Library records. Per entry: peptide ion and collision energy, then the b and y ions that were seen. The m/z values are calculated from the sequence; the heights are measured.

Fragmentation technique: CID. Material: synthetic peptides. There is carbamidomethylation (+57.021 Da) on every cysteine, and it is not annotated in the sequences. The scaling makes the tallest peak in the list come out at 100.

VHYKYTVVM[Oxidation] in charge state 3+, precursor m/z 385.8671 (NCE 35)
119.07 1 b2 2+
166.05 39 y1
237.13 6 b2
265.12 8 y2
346.18 4 b5 2+
378.70 1 y6 2+
396.71 2 b6 2+
400.20 2 b3
446.24 23 b7 2+
460.23 4 y7 2+
465.24 1 y4
495.77 100 b8 2+
528.29 4 b4
628.30 1 y5
691.36 1 b5
756.40 1 y6
792.40 1 b6
891.47 2 b7

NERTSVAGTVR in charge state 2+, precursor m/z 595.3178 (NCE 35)
175.12 9 y1
244.09 4 b2
252.15 1 y5 2+
274.19 3 y2
301.68 1 y6 2+
344.17 1 b6 2+
345.20 1 y7 2+
375.24 2 y3
400.19 13 b3
408.20 1 b8 2+
432.26 14 y4
458.73 2 b9 2+
473.78 100 y9 2+
501.24 5 b4
503.29 23 y5
508.26 2 b10 2+
538.30 11 y10 2+
588.27 7 b5
602.36 9 y6
687.34 11 b6
689.39 23 y7
758.38 14 b7
790.44 50 y8
815.40 9 b8
916.45 17 b9
946.54 1 y9
1015.52 31 b10
1075.59 1 y10

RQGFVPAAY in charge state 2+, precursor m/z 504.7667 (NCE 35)
182.08 28 y1
245.13 1 b4 2+
253.12 12 y2
285.17 1 b2
324.16 1 y3
342.19 1 b3
343.19 1 b6 2+
378.71 5 b7 2+
414.23 93 b8 2+
421.21 96 y4
489.26 7 b4
520.28 6 y5
588.33 100 b5
667.34 1 y6
685.38 1 b6
724.37 1 y7
756.42 23 b7
827.45 64 b8

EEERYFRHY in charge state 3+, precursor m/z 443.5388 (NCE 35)
160.07 1 y2 2+
182.08 31 y1
238.12 1 y3 2+
259.09 3 b2
272.62 1 b4 2+
311.66 1 y4 2+
319.14 3 y2
354.15 1 b5 2+
388.14 1 b3
393.19 4 y5 2+
427.69 2 b6 2+
471.24 39 y6 2+
475.24 32 y3
505.74 9 b7 2+
535.76 33 y7 2+
544.24 3 b4
574.27 100 b8 2+
600.28 2 y8 2+
622.31 6 y4
707.30 1 b5
785.37 2 y5
854.37 1 b6
1010.47 1 b7
1070.52 1 y7

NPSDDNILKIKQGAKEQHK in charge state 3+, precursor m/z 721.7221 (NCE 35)
212.10 1 b2
271.14 1 y4 2+
284.17 2 y2
299.14 1 b3
335.19 1 y5 2+
399.22 2 y7 2+
412.23 2 y3
414.16 3 b4
463.25 4 y8 2+
499.25 2 b9 2+
527.29 5 y9 2+
529.19 5 b5
541.27 4 y4
555.79 4 b10 2+
583.84 12 y10 2+
619.84 3 b11 2+
643.23 7 b6
647.88 8 y11 2+
669.37 16 y5
683.87 100 b12 2+
712.38 12 b13 2+
740.40 6 y6
747.90 2 b14 2+
756.32 3 b7
797.43 11 y7
811.95 8 b15 2+
817.99 21 y14 2+
869.40 6 b8
875.50 22 y15 2+
876.47 11 b16 2+
925.48 8 y8
933.02 44 y16 2+
940.50 10 b17 2+
976.53 41 y17 2+
997.49 2 b9
1009.03 24 b18 2+
1025.06 6 y18 2+
1053.58 3 y9
1110.58 4 b10
1166.66 1 y10
1238.67 2 b11
1294.76 1 y11
1366.73 1 b12
1407.84 1 y12
1423.75 1 b13
1494.79 1 b14
1520.93 1 y13